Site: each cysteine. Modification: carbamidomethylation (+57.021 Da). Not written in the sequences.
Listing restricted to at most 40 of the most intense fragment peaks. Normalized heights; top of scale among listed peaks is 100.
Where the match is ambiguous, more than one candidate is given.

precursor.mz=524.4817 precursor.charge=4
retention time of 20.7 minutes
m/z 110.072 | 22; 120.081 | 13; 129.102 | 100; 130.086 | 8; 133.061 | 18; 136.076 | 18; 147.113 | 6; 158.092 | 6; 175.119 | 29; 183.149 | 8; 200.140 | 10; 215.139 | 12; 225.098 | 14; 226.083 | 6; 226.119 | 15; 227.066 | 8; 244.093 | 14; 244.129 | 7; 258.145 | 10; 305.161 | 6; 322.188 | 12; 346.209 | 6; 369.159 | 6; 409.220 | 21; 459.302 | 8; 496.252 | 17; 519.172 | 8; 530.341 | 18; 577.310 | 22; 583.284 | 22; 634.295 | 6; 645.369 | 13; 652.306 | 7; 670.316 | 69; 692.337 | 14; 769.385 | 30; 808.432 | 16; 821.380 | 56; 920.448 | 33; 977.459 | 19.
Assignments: 110.072 [Imm-H]; 120.081 [Imm-F]; 158.092 [y1-NH3]; 175.119 [y1]; 226.083 [b2-H2O]; 227.066 [b2-NH3]; 244.093 [b2]; 305.161 [y2-NH3]; 322.188 [y2]; 409.220 [y3]; 496.252 [y4]; 583.284 [y5]; 652.306 [y6-H2O]; 670.316 [y6]; 769.385 [y7]
Rank 1: DQSHNENEEDKVSSSSFR
Confidence: 90%
Chemical formula: C83H127N27O37
Theoretical neutral mass: 2093.8886 Da
Mass error: +4.3 ppm
Explained intensity: 38%
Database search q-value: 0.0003
From protein: Bifunctional coenzyme A synthase (Coasy, Q9DBL7)
Position in protein: 319-336
Protein's organism: Mus musculus
Measured neutral mass: 2093.898 Da
Order not shown by the fragments: D1-Q2, S3-K11

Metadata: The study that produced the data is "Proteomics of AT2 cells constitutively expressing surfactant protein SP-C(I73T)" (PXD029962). Organism of origin: Mus musculus. Recorded for this sample: strain: C57BL/6J; material: isolated lung alveolar type 2 cells; genotype: Sftpc I73T knock-in with Emc3 deletion in AT2 cells (I73T/CreERT;Emc3 flox/flox). The peptides come from proteins digested with trypsin. Instrument used: Q Exactive HF. Fragmentation used: HCD.